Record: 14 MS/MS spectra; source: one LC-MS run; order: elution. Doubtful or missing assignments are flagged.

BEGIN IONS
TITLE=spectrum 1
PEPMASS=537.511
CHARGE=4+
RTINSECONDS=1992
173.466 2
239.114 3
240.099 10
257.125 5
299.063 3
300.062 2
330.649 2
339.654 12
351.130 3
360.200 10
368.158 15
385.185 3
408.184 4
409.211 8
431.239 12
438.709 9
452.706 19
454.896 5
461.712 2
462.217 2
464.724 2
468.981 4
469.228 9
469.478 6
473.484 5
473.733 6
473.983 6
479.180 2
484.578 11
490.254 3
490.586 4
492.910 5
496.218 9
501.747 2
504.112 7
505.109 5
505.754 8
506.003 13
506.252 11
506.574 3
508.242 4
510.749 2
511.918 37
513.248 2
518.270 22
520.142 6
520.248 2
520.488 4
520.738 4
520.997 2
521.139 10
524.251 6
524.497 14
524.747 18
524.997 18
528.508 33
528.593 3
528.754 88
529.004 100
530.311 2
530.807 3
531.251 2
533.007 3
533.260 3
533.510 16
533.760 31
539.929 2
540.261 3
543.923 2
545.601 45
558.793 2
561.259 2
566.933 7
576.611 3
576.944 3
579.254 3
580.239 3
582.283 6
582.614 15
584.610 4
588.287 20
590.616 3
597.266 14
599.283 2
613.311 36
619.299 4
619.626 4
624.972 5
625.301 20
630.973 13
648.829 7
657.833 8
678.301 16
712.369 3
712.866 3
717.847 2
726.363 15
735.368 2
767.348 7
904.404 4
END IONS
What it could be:
1. QQQQTGNHPITVHC[+57.0215]SAGAGR (99%)
Modifications: carbamidomethylation on C14; Matched intensity: 41%; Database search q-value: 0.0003; Taxon: Mus musculus; Measured neutral mass: 2146.015 Da; Order not shown by the fragments: P9-I10, T11-V12, G17-R20
Matched peaks: 545.601 = y16+++ | 511.918 = y15+++ | 613.311 = y12++ | 518.270 = y6 | 588.287 = y17+++ | 452.706 = b8-H2O++ | 678.301 = y7 | 726.363 = b13-H2O++ | 368.158 = b3-NH3 | 597.266 = b5-NH3 | 630.973 = y18+++ | 431.239 = y5 | 339.654 = y7++ | 360.200 = y4 | 240.099 = b2-NH3 | 496.218 = b4-NH3 | 657.833 = b12-H2O++ | 409.211 = y12+++ | 767.348 = b7-H2O | 473.733 = y18++++ 13C | 473.983 = y18++++ 13C2 | 473.484 = y18++++ | 257.125 = b2 | 492.910 = y14+++ | 454.896 = y13+++ | 408.184 = y8++ | 904.404 = b8-H2O | 490.586 = b13+++ | 508.242 = y10++ | 385.185 = b3 | 533.007 = p-H2O++++ | 239.114 = b2-H2O | 533.260 = p-NH3++++ | 543.923 = b14+++ | 462.217 = b8++ 13C | 461.712 = b8++ | 513.248 = b4 | 735.368 = b13++ | 330.649 = y7-H2O++

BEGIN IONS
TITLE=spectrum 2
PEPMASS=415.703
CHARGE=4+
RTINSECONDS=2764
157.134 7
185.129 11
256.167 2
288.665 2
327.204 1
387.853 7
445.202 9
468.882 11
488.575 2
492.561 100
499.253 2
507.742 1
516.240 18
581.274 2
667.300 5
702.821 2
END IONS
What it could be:
1. LAAAGDFGHDEASSRR (90%)
Modifications: none; Matched intensity: 99%; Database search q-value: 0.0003; Taxon: Mus musculus; Measured neutral mass: 1658.783 Da; Order not shown by the fragments: G5-D6, G8-E11, A12-R16
Matched peaks: 492.561 = y14+++ | 516.240 = y15+++ | 468.882 = y13+++ | 185.129 = b2 | 445.202 = y12+++ | 387.853 = y10+++ | 157.134 = a2 | 667.300 = y12++ | 702.821 = y13++ | 256.167 = b3 | 499.253 = b6 | 581.274 = y10++ | 288.665 = y5++ | 327.204 = b4 | 507.742 = y9++

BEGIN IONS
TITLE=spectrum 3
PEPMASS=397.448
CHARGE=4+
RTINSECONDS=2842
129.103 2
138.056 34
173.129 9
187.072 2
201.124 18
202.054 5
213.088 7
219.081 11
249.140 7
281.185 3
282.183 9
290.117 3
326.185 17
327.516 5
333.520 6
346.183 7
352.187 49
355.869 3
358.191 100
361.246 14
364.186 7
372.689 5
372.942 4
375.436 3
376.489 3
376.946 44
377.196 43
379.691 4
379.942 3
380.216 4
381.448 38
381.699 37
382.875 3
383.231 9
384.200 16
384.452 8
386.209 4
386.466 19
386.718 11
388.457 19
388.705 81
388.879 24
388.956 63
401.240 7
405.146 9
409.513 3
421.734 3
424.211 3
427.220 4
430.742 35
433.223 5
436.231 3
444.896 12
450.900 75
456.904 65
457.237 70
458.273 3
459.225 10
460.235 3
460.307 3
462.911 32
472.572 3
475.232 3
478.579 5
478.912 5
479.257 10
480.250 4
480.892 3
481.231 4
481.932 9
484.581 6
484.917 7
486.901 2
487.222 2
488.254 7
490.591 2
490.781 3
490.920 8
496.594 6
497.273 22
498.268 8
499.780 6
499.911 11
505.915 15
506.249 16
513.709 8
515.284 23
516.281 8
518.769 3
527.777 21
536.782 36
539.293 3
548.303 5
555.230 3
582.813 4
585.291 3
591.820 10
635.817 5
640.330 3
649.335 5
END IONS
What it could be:
1. AM[+15.9949]ADSPHYHTVLTK (90%)
Modifications: oxidation on M2; Matched intensity: 25%; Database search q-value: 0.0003; Taxon: Mus musculus; Measured neutral mass: 1585.763 Da; Order not shown by the fragments: H7-H9, L12-T13
Matched peaks: 457.237 = y12+++ 13C | 456.904 = y12+++ | 381.448 = p-CH4SO++++ | 381.699 = p-CH4SO++++ 13C | 506.249 = y13+++ 13C | 505.915 = y13+++ | 361.246 = y3 | 219.081 = b2 | 591.820 = y10++ | 405.146 = b4 | 513.709 = b9++ | 333.520 = y8+++ | 499.780 = y8++ | 433.223 = y11+++ | 649.335 = y11++ | 548.303 = y9++ | 582.813 = y10-H2O++ | 379.691 = y13++++ | 481.231 = b13+++ 13C | 409.513 = b11+++ | 539.293 = y9-H2O++ | 281.185 = y5++ | 379.942 = y13++++ 13C | 640.330 = y11-H2O++ | 376.489 = b10+++ | 480.892 = b13+++ | 290.117 = b3 | 555.230 = b10-H2O++ | 129.103 = y1-H2O

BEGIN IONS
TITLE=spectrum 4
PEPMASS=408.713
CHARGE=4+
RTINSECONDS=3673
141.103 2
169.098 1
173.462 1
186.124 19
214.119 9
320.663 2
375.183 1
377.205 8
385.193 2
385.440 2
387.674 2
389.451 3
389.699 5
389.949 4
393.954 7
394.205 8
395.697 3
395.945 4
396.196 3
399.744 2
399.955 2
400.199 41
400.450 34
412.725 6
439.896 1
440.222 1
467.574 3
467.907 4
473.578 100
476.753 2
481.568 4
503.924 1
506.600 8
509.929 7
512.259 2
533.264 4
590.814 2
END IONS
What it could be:
1. NVTHIDQALQEAHR (99%)
Modifications: none; Matched intensity: 55%; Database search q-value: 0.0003; Taxon: Mus musculus; Measured neutral mass: 1630.823 Da; Order not shown by the fragments: I5-D6, E11-R14
Matched peaks: 473.578 = y12+++ | 186.124 = a2 | 214.119 = b2 | 377.205 = y6++ | 506.600 = y13+++ | 394.205 = y10+++ | 412.725 = y7++ | 395.697 = b7-H2O++ | 476.753 = y8++ | 320.663 = y5++ | 512.259 = y4 | 590.814 = y10++ | 440.222 = b8++ | 439.896 = y11+++

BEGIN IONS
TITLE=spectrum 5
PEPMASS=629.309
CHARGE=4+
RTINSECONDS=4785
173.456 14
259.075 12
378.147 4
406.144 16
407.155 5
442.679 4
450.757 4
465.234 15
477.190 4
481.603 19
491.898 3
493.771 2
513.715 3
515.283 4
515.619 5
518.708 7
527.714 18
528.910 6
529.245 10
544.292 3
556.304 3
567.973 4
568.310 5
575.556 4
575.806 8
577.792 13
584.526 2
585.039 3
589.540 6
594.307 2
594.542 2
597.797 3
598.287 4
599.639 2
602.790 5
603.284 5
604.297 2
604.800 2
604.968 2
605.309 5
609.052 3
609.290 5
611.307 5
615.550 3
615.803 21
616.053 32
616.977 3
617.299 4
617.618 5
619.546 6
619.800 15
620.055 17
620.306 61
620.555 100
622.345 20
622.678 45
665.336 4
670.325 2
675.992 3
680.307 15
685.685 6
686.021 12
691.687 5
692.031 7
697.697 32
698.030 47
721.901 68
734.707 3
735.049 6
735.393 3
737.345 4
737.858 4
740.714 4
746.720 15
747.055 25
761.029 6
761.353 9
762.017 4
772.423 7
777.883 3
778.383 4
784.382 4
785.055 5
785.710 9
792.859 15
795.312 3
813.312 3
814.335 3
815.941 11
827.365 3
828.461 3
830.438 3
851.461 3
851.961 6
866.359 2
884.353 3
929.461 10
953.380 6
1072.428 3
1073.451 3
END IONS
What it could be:
1. EM[+15.9949]FPYEASTPTGISASC[+57.0215]RRPIK (90%)
Modifications: oxidation on M2 and carbamidomethylation on C17; Matched intensity: 31%; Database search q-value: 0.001; Taxon: Mus musculus; Measured neutral mass: 2513.207 Da; Order not shown by the fragments: E1-M2, Y5-E6, P10-K22
Matched peaks: 721.901 = y13++ | 698.030 = y19+++ 13C | 697.697 = y19+++ | 747.055 = y20+++ 13C | 481.603 = y13+++ | 406.144 = b3-H2O | 746.720 = y20+++ | 259.075 = b2-H2O | 815.941 = y15++ | 772.423 = y14++ | 953.380 = b8-H2O | 851.961 = y16++ 13C | 515.619 = y14+++ 13C | 568.310 = y16+++ 13C | 665.336 = y18+++ | 515.283 = y14+++ | 567.973 = y16+++ | 884.353 = b7 | 1072.428 = b9 | 813.312 = b6 | 544.292 = y15+++ | 851.461 = y16++ | 795.312 = b6-H2O

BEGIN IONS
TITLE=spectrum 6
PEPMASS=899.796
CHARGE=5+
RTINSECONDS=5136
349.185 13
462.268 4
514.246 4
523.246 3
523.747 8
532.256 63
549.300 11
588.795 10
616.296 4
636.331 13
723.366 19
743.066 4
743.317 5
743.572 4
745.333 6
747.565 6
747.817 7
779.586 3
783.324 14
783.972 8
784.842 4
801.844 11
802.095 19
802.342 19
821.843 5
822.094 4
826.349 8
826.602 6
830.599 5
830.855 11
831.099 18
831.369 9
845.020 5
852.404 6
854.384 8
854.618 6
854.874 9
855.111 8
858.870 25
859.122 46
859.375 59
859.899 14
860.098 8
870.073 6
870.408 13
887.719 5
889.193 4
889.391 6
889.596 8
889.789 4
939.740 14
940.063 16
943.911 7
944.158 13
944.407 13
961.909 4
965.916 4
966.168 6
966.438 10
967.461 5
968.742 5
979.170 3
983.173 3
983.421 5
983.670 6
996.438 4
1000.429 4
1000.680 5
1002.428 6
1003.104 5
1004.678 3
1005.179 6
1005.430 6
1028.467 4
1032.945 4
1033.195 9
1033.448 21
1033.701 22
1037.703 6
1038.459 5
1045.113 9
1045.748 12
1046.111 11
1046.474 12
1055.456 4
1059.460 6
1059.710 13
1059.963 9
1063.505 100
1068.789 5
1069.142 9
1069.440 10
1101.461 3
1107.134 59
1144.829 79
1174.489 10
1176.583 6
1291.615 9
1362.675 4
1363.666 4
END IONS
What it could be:
1. DSLAHQDTC[+57.0215]ENDREEREFDPSGVESTQADLPNESSSLSSR (90%)
Modifications: carbamidomethylation on C9; Matched intensity: 43%; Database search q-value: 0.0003; Taxon: Mus musculus; Measured neutral mass: 4493.944 Da; Order not shown by the fragments: D1-D19, P20-E24, S38-R40
Matched peaks: 1063.505 = y10 | 1144.829 = b30+++ | 532.256 = y10++ | 1107.134 = b29+++ | 723.366 = y7 | 939.740 = b24+++ | 783.324 = b19+++ | 349.185 = y3 | 636.331 = y6 | 1046.474 = y10-NH3 | 549.300 = y5 | 966.438 = y9 | 1174.489 = b19++ | 588.795 = y11++ | 1045.113 = b27+++ | 1291.615 = y12 | 523.747 = y10-NH3++ | 1002.428 = b26+++ | 1176.583 = y11 | 852.404 = y8 | 1068.789 = b28+++ | 968.742 = b25+++ | 1363.666 = y13 13C | 1362.675 = y13 | 462.268 = y4 | 523.246 = y10-H2O++

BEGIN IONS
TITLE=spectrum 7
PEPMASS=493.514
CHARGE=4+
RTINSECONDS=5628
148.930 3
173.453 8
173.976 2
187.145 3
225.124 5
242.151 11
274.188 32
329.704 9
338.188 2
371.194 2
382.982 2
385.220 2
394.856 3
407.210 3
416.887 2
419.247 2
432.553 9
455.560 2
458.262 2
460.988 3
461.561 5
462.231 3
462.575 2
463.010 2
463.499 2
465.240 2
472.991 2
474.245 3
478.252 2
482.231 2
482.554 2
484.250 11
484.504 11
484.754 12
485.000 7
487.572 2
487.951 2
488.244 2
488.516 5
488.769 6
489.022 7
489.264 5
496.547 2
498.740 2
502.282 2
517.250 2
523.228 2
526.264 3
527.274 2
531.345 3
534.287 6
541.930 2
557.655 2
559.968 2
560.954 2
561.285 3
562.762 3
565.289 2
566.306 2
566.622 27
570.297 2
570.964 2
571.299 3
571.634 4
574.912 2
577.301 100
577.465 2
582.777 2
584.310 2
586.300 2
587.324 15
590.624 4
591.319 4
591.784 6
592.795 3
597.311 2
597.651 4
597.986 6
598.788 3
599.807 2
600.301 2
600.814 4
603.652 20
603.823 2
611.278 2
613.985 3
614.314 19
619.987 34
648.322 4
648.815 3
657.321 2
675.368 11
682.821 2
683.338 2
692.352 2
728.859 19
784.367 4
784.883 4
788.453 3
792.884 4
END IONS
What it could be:
1. IQEETDRLAQELRDVR (95%)
Modifications: none; Matched intensity: 46%; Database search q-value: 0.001; Taxon: Mus musculus; Measured neutral mass: 1970.027 Da; Order not shown by the fragments: E4-D6, R7-Q10, L12-D14, V15-R16
Matched peaks: 577.301 = y14+++ | 619.987 = y15+++ | 274.188 = y2 | 566.622 = b14+++ | 484.754 = b8-H2O++ 13C | 242.151 = b2 | 484.250 = b8-H2O++ | 329.704 = y5++ | 534.287 = y13+++ | 225.124 = b2-NH3 | 648.322 = b11-H2O++ | 648.815 = b11-NH3++ | 592.795 = b10++ | 657.321 = b11++ | 465.240 = y15++++ | 482.231 = b4-H2O | 385.220 = y6-H2O++ | 371.194 = b3 | 419.247 = y10+++

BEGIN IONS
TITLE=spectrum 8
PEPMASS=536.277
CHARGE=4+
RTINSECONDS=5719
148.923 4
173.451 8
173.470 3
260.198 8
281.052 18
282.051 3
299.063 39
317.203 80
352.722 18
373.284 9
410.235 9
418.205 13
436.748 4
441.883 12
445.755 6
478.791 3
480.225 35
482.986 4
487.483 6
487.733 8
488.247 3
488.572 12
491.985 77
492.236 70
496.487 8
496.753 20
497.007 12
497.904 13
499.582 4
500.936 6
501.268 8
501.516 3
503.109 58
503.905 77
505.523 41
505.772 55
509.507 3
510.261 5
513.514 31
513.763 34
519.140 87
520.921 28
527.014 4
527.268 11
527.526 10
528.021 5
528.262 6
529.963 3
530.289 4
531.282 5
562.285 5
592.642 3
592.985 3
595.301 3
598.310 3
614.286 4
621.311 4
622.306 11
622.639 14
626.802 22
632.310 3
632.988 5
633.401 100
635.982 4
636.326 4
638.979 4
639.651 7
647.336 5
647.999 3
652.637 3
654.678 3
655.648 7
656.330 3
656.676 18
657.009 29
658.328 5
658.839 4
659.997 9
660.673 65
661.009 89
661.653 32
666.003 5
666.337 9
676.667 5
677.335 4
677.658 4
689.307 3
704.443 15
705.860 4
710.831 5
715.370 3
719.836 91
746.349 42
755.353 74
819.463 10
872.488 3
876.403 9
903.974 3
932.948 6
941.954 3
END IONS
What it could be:
1. YSVVGHHETLEADAPYILK (99%)
Modifications: none; Matched intensity: 39%; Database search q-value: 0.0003; Taxon: Mus musculus; Measured neutral mass: 2141.079 Da; Order not shown by the fragments: Y1-V3, V4-L10, P15-Y16
Matched peaks: 633.401 = y5 | 719.836 = b13++ | 317.203 = y5++ | 503.905 = b14+++ | 755.353 = b14++ | 746.349 = b14-H2O++ | 480.225 = b13+++ | 626.802 = b11++ | 352.722 = y6++ | 704.443 = y6 | 418.205 = b11+++ | 441.883 = b12+++ | 819.463 = y7 | 373.284 = y3 | 666.337 = b18+++ 13C | 410.235 = y7++ | 876.403 = b16-H2O++ | 260.198 = y2 | 501.268 = y9-H2O++ | 445.755 = y8++ | 932.948 = b17-H2O++ | 562.285 = b10++ | 666.003 = b18+++ | 710.831 = b13-H2O++ | 436.748 = y8-H2O++ | 872.488 = y8-H2O | 941.954 = b17++ | 488.247 = b5-H2O | 598.310 = y16+++

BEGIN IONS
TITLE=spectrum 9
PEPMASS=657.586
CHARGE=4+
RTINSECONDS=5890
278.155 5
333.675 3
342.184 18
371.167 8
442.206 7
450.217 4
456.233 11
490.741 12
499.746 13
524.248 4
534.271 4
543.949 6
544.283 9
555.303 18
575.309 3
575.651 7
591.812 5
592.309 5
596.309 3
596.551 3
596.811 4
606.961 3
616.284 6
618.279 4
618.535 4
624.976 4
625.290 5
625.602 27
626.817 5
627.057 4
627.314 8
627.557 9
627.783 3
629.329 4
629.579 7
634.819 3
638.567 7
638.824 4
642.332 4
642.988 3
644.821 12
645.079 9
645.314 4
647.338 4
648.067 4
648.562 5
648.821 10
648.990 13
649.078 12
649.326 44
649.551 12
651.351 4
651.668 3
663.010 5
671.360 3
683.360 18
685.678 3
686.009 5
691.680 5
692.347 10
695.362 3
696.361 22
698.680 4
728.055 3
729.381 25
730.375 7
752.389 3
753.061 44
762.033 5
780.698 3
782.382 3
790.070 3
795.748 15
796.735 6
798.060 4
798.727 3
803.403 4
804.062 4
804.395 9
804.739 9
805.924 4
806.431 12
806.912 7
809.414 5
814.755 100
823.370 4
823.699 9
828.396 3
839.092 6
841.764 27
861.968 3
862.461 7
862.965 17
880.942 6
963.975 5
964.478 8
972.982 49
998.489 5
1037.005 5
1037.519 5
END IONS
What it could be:
1. RQNGVQPSMPTAAERDEILGAMQK (55%)
Measured neutral mass: 2626.315 Da
Matched peaks: 972.982 = y18++ | 342.184 = b6++ | 683.360 = b6 | 555.303 = b5 | 648.990 = y18+++ | 499.746 = b9++ | 490.741 = b9-H2O++ | 456.233 = b4 | 544.283 = y15+++ 13C | 964.478 = y18-NH3++ | 806.912 = y15-NH3++ | 543.949 = y15+++ | 880.942 = y16++ | 1037.005 = y19++ | 963.975 = y18-H2O++ | 691.680 = y19+++ | 998.489 = b9 | 278.155 = b5++ | 534.271 = y5 | 698.680 = b19+++ | 803.403 = b15-H2O++ | 333.675 = b6-NH3++

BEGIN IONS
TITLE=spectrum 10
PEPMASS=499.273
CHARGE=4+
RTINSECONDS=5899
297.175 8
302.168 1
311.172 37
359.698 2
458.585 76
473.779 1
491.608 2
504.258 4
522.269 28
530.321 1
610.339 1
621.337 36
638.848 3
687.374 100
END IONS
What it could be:
1. THPSVVPGC[+57.0215]IAFSLPQRK (90%)
Modifications: carbamidomethylation on C9; Matched intensity: 97%; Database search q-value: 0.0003; Taxon: Mus musculus; Measured neutral mass: 1993.063 Da; Order not shown by the fragments: T1-V5, A11-K18
Matched peaks: 687.374 = y12++ | 458.585 = y12+++ | 311.172 = b6++ | 621.337 = b6 | 522.269 = b5 | 504.258 = b5-H2O | 638.848 = y11++ | 491.608 = y13+++ | 359.698 = b7++ | 473.779 = y8++ | 610.339 = y10++ | 302.168 = b6-H2O++ | 530.321 = y9++

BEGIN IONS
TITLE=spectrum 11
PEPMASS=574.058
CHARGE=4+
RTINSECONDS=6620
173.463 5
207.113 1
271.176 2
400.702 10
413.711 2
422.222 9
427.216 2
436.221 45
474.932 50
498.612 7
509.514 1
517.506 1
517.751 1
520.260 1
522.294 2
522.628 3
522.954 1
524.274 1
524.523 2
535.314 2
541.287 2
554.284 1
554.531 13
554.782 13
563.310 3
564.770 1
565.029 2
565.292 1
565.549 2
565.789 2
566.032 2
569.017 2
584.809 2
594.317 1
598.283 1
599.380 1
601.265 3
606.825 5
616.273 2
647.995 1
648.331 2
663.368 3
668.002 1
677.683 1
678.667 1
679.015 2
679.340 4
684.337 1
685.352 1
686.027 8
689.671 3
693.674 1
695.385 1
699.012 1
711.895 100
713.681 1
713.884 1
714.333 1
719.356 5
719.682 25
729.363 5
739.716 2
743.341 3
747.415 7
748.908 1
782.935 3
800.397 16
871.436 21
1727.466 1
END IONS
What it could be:
1. KDEWGLAAPISPGPLTPMREK (90%)
Modifications: none; Matched intensity: 67%; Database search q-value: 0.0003; Taxon: Mus musculus; Measured neutral mass: 2292.203 Da; Order not shown by the fragments: K1-G5, P12-K21
Matched peaks: 711.895 = y13++ | 474.932 = y13+++ | 436.221 = b8++ | 871.436 = b8 | 800.397 = b7 | 400.702 = b7++ | 498.612 = y14+++ | 747.415 = y14++ | 729.363 = b6 | 606.825 = y11++ | 563.310 = y10++ | 663.368 = y12++ | 522.628 = y15+++ 13C | 782.935 = y15++ | 427.216 = b8-H2O++ | 522.294 = y15+++ | 584.809 = b11++ | 616.273 = b5 | 541.287 = b10++

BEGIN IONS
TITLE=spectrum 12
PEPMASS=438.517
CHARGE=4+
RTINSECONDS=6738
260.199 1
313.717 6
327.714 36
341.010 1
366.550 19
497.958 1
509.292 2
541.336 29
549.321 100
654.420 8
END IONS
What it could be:
1. KGIELIPQVRIEDLK (60%)
Measured neutral mass: 1750.039 Da
Matched peaks: 549.321 = y9++ | 327.714 = b6++ | 541.336 = b5 | 366.550 = y9+++ | 654.420 = b6 | 497.958 = b13+++ | 260.199 = y2

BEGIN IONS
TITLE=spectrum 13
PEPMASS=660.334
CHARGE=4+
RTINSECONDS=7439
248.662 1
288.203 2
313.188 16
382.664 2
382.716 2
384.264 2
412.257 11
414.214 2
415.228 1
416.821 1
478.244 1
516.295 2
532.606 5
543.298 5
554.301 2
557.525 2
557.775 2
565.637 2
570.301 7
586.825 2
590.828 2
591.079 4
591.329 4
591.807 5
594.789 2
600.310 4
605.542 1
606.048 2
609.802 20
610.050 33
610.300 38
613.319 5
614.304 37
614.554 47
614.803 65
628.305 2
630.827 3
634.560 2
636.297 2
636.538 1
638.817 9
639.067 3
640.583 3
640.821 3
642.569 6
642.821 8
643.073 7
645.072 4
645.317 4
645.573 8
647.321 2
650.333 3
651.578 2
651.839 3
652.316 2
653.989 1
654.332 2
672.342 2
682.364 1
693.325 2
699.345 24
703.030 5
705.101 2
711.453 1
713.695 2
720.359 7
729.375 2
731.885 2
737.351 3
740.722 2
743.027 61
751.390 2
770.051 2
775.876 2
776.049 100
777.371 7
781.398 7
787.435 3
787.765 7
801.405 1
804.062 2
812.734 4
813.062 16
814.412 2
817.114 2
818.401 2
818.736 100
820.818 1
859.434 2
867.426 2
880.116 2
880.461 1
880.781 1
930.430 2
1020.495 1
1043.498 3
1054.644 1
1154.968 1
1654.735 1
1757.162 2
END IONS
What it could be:
1. ALQVMEEELRQENLSWQHELR (99%)
Modifications: none; Matched intensity: 67%; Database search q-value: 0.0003; Taxon: Mus musculus; Measured neutral mass: 2637.307 Da; Order not shown by the fragments: Q11-E12, N13-L14, S15-W16, H18-E19, L20-R21
Matched peaks: 818.736 = y19+++ | 776.049 = y18+++ | 614.803 = y19++++ 13C2 | 743.027 = y17+++ | 614.554 = y19++++ 13C | 614.304 = y19++++ | 699.345 = y16+++ | 313.188 = b3 | 412.257 = b4 | 642.821 = y20++++ 13C | 570.301 = y13+++ | 777.371 = b13-NH3++ | 720.359 = y11++ | 643.073 = y20++++ 13C2 | 642.569 = y20++++ | 532.606 = y12+++ | 613.319 = y14+++ | 543.298 = b5 | 591.807 = y9++ | 600.310 = b10++ | 1043.498 = b9 | 414.214 = int RQE | 647.321 = y10-H2O++ | 288.203 = y2 | 384.264 = a4 | 654.332 = b6-H2O | 672.342 = b6 | 554.301 = y4 | 930.430 = b8 | 478.244 = y7++ | 682.364 = y5

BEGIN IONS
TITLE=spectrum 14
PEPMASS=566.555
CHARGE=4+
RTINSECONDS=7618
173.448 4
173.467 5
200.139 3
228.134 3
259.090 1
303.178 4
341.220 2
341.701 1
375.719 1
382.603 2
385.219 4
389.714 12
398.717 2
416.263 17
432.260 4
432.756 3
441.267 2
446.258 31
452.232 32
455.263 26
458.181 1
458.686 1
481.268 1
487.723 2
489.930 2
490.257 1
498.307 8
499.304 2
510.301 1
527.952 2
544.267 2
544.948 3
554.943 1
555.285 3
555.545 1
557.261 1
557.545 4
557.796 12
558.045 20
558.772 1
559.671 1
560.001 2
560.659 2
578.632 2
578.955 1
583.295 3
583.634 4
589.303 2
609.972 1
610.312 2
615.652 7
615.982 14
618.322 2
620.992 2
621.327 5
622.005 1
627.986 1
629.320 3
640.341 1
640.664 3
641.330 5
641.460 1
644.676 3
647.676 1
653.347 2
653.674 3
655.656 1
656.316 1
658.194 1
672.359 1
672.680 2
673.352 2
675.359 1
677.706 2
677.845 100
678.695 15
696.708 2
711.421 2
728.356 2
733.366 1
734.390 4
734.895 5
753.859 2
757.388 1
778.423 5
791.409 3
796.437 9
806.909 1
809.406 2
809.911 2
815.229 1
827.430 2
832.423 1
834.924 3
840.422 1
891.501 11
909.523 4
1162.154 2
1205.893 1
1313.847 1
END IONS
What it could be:
1. RLDLPSNLPGLILSSEHC[+57.0215]NK (90%)
Modifications: carbamidomethylation on C18; Matched intensity: 55%; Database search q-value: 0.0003; Taxon: Mus musculus; Measured neutral mass: 2262.191 Da; Order not shown by the fragments: R1-D3, G10-L11, L13-K20
Matched peaks: 677.845 = y12++ | 452.232 = y12+++ | 446.258 = b8-H2O++ | 455.263 = b8++ | 389.714 = b7-H2O++ | 891.501 = b8-H2O | 796.437 = b7 | 498.307 = b4 | 734.895 = y13++ 13C | 778.423 = b7-H2O | 734.390 = y13++ | 385.219 = b3 | 909.523 = b8 | 629.320 = y11++ | 228.134 = int NL | 791.409 = y14++ | 834.924 = y15++ | 200.139 = int NL-CO | 398.717 = b7++ | 489.930 = y13+++ | 589.303 = y16+++ | 544.267 = y9++ | 487.723 = y8++ | 341.701 = b6++

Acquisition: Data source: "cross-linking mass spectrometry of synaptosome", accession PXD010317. Taxon: Mus musculus. Experimental condition: run type: fraction series; strain: C57BL/6; material: cerebellum; extract: synaptosome fraction; treatment: DSSO cross-linking; fraction: SCX fraction 19. Enzyme: trypsin. Spectra were acquired by CID fragmentation; the instrument was LTQ Orbitrap Elite.